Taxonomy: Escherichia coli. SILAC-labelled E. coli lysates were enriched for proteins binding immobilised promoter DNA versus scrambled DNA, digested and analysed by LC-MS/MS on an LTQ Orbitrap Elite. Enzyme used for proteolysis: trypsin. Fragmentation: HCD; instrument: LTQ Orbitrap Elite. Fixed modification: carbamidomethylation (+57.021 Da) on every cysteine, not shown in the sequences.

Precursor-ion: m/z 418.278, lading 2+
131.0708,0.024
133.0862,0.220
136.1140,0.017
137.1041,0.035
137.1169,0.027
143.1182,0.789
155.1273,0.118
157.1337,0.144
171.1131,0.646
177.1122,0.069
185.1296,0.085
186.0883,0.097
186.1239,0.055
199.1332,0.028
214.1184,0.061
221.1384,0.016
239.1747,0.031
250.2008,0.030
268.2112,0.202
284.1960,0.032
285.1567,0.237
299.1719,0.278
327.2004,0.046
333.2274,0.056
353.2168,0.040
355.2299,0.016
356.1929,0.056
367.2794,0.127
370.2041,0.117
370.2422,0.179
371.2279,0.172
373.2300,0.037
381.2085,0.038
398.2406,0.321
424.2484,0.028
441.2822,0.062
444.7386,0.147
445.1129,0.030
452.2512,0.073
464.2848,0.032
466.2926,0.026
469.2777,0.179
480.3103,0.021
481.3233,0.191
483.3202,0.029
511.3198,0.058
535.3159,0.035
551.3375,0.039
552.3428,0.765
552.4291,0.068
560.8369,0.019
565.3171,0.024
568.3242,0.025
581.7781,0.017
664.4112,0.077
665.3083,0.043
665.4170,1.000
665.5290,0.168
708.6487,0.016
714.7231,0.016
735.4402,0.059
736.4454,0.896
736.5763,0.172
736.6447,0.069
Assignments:
155.13,y1 +K[Label:13C(6)15N(2)]
268.21,y2 +L
367.28,y3 +V
481.32,y4 +N
333.23,y6²⁺ +IA
171.11,b2 +VA
284.20,b3 +I
355.23,b4 +A
469.28,b5 +N
137.12,y1-H2O
250.20,y2-H2O
452.25,b5-NH3
664.41,b7-NH3
143.12,a2
441.28,a5
157.13,int AI-CO
185.13,int AI
186.09,int AN
186.12,int NV-CO
214.12,int NV
285.16,int ANV
299.17,int IAN
327.20,int NVL
370.20,int AIAN
398.24,int IANV
Best candidate: VAIANVLK[Label:13C(6)15N(2)], probability 99%
PTMs: a heavy SILAC label on K8
Molecular formula: C32[13C]6H70N8[15N]2O10
Protein's organism: Escherichia coli
Observed mass: 834.541 Da
Order not shown by the fragments: V1-A2